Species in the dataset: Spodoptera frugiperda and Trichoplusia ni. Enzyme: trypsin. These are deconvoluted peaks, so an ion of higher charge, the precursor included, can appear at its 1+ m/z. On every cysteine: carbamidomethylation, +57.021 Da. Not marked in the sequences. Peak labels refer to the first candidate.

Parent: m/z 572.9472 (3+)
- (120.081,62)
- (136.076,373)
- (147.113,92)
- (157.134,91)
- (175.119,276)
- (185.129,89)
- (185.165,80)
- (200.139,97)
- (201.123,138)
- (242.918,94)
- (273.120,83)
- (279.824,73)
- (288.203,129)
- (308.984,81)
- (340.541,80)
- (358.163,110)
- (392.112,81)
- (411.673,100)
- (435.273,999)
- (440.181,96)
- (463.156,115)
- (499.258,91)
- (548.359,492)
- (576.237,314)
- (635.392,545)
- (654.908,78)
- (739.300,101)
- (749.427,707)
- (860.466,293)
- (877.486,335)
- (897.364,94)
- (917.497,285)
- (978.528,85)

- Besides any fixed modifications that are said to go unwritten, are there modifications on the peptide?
  Yes. Modification list: oxidation on M4.

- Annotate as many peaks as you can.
  435.273 y3 | 749.427 y6 | 635.392 y5 | 548.359 y4 | 136.076 Imm-Y | 877.486 y8 | 576.237 b5 | 860.466 y8-NH3 | 175.119 y1 | 201.123 internal SI | 288.203 y2 | 739.300 b6 | 897.364 b8 | 157.134 a2 | 185.129 b2 | 978.528 y9 | 273.120 internal ANS | 392.112 internal EM(ox)D | 120.081 Imm-F

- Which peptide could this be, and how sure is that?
  IAEM(ox)DYTGANSIFLR [99%]

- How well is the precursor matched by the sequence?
  Since the calculated m/z is 572.9469, the error works out to +0.5 ppm.

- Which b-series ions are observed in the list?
  b2, b5, b6 and b8.

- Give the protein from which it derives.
  Bystin (LOC118262385, A0A9R0CUB5, Spodoptera frugiperda), residues 316 to 330 (other genes whose proteins hold it: 2).